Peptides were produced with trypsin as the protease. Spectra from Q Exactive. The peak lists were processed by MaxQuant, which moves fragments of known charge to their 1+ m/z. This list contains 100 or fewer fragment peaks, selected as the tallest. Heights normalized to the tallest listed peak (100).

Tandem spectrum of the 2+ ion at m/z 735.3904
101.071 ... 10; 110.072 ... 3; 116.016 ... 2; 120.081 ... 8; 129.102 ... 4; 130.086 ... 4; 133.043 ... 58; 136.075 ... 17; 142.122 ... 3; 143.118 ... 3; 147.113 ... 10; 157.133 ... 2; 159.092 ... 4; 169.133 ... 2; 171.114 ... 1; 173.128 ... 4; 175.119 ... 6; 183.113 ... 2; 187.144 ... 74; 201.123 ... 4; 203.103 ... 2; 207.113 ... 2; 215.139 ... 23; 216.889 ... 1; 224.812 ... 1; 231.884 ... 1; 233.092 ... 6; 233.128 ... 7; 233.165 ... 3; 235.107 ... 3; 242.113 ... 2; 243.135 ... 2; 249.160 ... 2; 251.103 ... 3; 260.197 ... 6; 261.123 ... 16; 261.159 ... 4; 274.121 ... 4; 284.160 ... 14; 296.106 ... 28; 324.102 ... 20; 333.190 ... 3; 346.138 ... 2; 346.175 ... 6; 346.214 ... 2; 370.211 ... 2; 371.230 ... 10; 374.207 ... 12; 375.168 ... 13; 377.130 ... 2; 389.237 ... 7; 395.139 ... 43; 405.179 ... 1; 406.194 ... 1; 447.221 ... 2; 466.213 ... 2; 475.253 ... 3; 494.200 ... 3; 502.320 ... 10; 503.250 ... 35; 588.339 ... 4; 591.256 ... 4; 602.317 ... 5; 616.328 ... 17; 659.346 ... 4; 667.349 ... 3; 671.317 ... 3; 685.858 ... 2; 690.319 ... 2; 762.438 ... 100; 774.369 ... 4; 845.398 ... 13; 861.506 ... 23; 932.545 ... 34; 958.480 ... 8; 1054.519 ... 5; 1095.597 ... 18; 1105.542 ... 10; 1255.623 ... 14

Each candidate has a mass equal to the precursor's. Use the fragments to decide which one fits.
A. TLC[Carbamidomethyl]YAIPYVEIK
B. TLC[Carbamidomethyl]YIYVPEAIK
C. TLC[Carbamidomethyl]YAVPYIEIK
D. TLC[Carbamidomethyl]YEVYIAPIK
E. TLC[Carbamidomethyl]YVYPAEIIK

It is C, TLC[Carbamidomethyl]YAVPYIEIK.

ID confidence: almost certain
Matched peaks:
- y6, 762.438
- a2, 187.144
- imm C(cam), 133.043
- C[Carbamidomethyl]YA internal, 395.139
- PYIE internal, 503.250
- y8, 932.545
- C[Carbamidomethyl]Y-CO internal, 296.106
- b2, 215.139
- y7, 861.506
- C[Carbamidomethyl]Y internal, 324.102
- y9, 1095.597
- imm Y, 136.075
- PYIEI internal, 616.328
- PY internal, 261.123
- y10, 1255.623
- b3, 375.168
- PYI internal, 374.207
- y1, 147.113
- y4, 502.320
- y3-H2O, 371.230
- PY-CO internal, 233.128
- y3, 389.237
- y2, 260.197
- y1-H2O, 129.102
- y1-NH3, 130.086
- LC[Carbamidomethyl] internal, 274.121
- b5-H2O, 591.256
- YA internal, 235.107
- AV-CO internal, 143.118
- IE internal, 243.135
- b6-H2O, 690.319
- YA-CO internal, 207.113
- YIE internal, 406.194
- AV internal, 171.114